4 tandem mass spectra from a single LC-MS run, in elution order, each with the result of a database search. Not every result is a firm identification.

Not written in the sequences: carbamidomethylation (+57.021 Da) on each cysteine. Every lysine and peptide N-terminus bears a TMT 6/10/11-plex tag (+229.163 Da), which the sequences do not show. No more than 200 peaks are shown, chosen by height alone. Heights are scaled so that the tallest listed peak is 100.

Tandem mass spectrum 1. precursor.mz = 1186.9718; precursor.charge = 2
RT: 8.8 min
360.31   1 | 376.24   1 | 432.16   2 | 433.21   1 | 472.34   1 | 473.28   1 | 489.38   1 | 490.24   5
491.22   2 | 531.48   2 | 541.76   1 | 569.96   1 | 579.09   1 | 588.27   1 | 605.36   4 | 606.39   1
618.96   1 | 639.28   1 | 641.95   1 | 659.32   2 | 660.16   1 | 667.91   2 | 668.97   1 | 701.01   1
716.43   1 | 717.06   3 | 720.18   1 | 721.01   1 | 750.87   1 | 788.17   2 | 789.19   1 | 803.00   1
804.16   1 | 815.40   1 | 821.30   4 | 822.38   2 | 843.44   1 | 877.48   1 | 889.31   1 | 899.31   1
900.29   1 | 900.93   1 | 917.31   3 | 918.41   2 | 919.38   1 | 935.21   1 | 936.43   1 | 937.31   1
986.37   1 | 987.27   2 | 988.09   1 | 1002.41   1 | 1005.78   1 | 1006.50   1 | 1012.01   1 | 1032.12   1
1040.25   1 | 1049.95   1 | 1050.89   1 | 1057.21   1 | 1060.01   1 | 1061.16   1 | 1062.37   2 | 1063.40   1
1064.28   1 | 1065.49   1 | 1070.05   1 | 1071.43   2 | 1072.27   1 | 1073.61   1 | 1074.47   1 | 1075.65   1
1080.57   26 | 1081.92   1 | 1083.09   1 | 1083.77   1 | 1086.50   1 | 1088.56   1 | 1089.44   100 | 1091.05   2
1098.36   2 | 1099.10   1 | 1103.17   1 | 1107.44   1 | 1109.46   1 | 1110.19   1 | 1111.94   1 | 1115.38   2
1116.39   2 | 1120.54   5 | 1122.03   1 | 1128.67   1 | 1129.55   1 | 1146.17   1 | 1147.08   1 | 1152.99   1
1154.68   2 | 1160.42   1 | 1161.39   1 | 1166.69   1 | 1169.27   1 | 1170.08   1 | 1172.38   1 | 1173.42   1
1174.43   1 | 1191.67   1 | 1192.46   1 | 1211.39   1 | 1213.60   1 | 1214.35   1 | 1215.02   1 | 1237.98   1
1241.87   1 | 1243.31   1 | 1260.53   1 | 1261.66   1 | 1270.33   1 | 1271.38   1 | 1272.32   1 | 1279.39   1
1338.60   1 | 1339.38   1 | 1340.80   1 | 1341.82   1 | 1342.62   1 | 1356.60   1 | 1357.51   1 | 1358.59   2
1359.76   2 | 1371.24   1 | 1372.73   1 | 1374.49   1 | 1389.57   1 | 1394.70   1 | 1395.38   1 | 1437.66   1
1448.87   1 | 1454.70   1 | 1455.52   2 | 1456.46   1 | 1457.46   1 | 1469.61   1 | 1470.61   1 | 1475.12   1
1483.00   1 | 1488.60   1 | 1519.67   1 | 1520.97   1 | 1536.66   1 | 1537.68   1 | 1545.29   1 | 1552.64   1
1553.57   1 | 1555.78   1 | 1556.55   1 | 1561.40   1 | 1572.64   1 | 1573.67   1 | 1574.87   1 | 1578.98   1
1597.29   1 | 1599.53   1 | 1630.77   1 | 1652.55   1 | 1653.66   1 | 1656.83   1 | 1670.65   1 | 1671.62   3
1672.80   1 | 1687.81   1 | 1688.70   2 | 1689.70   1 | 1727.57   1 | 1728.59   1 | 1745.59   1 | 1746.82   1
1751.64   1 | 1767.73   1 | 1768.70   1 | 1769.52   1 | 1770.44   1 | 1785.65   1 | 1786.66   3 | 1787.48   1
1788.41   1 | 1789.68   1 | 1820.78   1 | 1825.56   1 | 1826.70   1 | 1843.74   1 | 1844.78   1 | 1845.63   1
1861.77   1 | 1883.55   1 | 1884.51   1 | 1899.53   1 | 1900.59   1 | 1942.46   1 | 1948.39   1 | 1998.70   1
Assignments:
  432.16 b2+
  433.21 b2+ 13C
  490.24 y2+
  491.22 y2+ 13C
  605.36 y3+
  606.39 y3+ 13C
  821.30 y5+
  822.38 y5+ 13C
  917.31 b6+
Possible sequences:
1) SDVQEES[Phospho]EGS[Phospho]DTDDNK (75%)
2) SDVQEES[Phospho]EGSDT[Phospho]DDNK (15%)
Localization is not certain.

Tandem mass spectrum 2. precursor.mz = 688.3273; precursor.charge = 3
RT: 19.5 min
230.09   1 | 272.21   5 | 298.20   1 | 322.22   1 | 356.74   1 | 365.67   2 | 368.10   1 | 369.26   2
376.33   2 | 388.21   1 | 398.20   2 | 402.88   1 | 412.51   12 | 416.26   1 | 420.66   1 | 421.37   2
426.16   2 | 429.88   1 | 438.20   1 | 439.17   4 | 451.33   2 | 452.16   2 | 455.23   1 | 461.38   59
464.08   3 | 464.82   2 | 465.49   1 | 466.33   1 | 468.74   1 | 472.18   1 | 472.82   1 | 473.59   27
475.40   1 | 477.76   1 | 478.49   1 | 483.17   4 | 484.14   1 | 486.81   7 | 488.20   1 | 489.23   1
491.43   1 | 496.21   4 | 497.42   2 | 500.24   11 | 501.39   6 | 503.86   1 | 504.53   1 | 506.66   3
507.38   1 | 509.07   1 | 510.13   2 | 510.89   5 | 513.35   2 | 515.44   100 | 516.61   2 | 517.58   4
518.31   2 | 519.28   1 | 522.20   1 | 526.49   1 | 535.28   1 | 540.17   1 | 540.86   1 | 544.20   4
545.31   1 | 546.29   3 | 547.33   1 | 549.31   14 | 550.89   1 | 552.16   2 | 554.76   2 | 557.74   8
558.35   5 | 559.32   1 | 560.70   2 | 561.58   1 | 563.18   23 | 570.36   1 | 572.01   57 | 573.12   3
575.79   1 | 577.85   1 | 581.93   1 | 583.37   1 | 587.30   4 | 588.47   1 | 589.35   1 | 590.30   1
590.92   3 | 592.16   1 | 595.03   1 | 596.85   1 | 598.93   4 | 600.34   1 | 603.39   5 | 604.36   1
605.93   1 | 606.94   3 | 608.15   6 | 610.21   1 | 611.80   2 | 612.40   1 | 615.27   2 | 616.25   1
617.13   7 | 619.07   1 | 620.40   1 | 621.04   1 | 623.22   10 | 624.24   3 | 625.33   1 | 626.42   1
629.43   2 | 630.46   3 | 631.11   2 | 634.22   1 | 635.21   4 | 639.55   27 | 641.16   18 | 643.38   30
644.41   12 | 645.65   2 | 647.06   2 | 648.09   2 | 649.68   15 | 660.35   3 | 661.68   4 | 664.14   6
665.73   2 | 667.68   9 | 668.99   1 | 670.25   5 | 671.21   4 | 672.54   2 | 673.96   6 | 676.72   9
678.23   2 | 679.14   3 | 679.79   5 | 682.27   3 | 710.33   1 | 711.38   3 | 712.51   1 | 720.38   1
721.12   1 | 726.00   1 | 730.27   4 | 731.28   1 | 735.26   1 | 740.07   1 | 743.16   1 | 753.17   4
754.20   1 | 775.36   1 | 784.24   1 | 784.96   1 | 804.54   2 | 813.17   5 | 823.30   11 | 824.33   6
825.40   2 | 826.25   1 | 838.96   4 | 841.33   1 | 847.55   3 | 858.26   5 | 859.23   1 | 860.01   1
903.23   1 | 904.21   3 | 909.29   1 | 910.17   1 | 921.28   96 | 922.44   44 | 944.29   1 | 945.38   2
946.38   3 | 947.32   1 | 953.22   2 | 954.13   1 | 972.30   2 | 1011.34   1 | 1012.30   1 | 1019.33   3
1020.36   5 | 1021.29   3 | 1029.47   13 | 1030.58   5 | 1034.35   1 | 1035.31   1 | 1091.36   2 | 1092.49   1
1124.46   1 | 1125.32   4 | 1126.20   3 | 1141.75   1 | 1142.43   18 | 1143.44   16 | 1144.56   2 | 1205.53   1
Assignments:
  272.21 y2+
  412.51 y8-H3PO4++ or y7++
  439.17 y3+
  461.38 y8++
  496.21 y4+
  515.44 b8++
  544.20 b3+
  545.31 b3+ 13C
  546.29 y10++
  563.18 b9-H2O++ or b9-NH3++
  572.01 b9++
  603.39 y11++
  643.38 b4+
  644.41 b4+ 13C
  667.68 y12++
  730.27 b5+
  731.28 b5+ 13C
  753.17 y6+
  754.20 y6+ 13C
  823.30 y8-H3PO4+
  847.55 b15-H3PO4++
  858.26 b6+
  859.23 b6+ 13C
  921.28 y8+
  922.44 y8+ 13C
  1029.47 b8+
  1030.58 b8+ 13C
  1142.43 b9+
  1143.44 b9+ 13C
Possible sequences:
1) GEQVSQNGLPAEQGS[Phospho]PR (99%)

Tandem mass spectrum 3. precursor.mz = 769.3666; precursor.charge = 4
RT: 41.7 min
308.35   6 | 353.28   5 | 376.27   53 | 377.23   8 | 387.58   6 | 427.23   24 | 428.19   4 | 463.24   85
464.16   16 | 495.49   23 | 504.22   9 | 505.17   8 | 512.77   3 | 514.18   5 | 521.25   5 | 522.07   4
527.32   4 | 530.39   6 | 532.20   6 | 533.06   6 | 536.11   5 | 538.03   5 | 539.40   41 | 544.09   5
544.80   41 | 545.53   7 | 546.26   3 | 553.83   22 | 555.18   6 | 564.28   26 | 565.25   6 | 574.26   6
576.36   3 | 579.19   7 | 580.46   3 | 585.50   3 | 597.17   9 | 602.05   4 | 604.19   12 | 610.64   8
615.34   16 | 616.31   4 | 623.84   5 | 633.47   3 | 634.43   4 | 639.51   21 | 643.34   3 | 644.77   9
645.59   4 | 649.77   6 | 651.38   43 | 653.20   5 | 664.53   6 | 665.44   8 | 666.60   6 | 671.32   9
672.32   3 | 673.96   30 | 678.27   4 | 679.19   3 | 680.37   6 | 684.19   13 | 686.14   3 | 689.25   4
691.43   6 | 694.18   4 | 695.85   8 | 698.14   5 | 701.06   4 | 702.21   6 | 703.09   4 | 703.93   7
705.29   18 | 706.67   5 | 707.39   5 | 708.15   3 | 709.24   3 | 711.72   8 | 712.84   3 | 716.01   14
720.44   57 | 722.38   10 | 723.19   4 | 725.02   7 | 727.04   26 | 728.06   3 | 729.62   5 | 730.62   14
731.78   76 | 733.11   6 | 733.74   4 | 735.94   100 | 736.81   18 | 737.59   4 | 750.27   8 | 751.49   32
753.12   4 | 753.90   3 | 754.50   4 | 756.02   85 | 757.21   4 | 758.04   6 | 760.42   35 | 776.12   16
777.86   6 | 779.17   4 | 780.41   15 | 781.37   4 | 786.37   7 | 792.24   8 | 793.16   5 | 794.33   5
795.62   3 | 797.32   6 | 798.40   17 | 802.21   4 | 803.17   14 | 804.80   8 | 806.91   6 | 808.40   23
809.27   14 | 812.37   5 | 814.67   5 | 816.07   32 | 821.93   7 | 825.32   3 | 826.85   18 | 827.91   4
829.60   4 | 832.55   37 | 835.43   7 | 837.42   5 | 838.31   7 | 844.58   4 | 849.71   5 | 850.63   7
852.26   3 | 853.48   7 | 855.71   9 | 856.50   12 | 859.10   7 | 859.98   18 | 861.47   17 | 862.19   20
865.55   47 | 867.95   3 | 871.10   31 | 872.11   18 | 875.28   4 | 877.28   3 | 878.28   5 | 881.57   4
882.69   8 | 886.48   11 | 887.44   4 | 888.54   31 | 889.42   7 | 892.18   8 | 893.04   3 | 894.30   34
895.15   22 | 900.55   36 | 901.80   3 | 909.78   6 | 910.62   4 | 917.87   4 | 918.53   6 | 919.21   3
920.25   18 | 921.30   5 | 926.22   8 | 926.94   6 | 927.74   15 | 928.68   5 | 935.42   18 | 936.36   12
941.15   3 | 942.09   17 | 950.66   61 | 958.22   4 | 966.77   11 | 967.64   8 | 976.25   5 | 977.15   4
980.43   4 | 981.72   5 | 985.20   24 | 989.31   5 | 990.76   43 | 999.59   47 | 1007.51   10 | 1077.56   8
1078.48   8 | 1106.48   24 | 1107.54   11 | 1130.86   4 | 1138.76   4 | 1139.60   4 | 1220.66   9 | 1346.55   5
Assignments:
  376.27 y1+
  377.23 y1+ 13C
  463.24 y2+
  464.16 y2+ 13C
  539.40 y8++
  564.28 y3+
  565.25 y3+ 13C
  604.19 b4+
  651.38 y4+
  673.96 b12-H3PO4++
  705.29 b5+
  722.38 b13-H3PO4++
  780.41 y5+
  781.37 y5+ 13C
  816.07 y13++
  871.10 b15++
  886.48 b16-H3PO4++
  920.25 b7+
  921.30 b7+ 13C
  935.42 b16++
  950.66 b17-H3PO4++
  980.43 y7+
  985.20 y16++
  999.59 b17++
  1007.51 b8+
  1077.56 y8+
  1078.48 y18++ or a9+
  1106.48 b9+
  1107.54 b9+ 13C
  1220.66 b10+
Possible sequences:
1) DTSATSQSVNGS[Phospho]PQAEQPSLESTSK (98%)

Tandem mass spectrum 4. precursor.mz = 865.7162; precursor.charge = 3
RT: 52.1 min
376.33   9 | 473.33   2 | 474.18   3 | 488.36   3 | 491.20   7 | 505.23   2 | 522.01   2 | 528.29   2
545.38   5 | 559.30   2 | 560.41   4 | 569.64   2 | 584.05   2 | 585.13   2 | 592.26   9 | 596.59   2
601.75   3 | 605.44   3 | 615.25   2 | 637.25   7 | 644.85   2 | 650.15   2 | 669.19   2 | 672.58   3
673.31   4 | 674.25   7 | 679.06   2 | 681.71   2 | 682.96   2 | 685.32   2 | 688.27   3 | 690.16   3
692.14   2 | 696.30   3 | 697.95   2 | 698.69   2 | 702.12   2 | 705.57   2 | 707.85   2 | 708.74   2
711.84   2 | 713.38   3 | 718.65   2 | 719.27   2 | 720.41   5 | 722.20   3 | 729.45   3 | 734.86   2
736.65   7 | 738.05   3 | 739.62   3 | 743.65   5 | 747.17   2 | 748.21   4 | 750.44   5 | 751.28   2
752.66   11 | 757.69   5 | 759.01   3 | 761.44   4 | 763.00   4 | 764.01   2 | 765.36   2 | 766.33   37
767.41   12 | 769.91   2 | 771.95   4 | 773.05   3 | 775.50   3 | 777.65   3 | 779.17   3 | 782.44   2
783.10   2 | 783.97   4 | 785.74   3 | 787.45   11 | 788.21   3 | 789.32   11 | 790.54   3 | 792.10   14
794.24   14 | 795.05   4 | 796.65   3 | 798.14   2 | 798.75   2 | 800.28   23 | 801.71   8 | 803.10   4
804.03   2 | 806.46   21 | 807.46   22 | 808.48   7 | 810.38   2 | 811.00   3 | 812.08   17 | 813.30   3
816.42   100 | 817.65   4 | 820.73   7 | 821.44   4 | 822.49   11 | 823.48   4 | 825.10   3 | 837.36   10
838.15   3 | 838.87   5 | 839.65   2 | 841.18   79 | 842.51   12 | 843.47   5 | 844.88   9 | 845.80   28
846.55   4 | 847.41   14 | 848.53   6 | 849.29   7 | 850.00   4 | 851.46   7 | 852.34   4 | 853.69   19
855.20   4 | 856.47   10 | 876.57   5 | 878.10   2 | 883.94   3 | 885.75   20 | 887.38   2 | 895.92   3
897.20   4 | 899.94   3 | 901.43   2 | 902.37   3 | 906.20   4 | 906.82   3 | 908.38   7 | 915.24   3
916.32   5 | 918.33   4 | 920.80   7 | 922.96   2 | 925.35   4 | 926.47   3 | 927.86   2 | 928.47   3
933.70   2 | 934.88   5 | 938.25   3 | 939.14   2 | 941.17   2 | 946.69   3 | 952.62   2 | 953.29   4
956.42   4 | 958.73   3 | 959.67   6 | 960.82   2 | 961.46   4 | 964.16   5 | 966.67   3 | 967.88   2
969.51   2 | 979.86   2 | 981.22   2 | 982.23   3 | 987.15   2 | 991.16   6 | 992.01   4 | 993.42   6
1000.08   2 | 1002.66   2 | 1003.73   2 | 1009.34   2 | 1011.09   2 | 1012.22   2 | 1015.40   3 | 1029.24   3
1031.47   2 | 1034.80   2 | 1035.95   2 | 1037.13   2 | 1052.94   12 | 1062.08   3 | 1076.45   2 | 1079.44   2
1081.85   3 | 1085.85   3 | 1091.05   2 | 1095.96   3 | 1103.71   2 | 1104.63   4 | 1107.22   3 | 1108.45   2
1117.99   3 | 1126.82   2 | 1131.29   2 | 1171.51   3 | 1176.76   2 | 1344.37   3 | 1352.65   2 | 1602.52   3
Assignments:
  376.33 y1+
  545.38 b3+
  592.26 y3+
  720.41 y4+
  752.66 b12-H3PO4++
  761.44 b5+
  789.32 y5-H2O+
  807.46 y5+
  808.48 y5+ 13C
  845.80 b14-H3PO4++ or b13++
  885.75 b14-H2O++
  1602.52 b12+
Possible sequences:
1) MLAESDES[Phospho]GDEESVSQTDK (70%)
2) MLAES[Phospho]DESGDEESVSQTDK (15%)
Localization is not certain.

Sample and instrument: The sample comes from Homo sapiens. Conditions of this sample: strain: HEK293T; material: cells; extract: phosphopeptide enrichment (Fe-NTA); fraction: 3. Protein digestion was performed with trypsin. Instrument: Orbitrap Fusion Lumos (fragmentation by CID). Fragment tolerance: 0.5 m/z.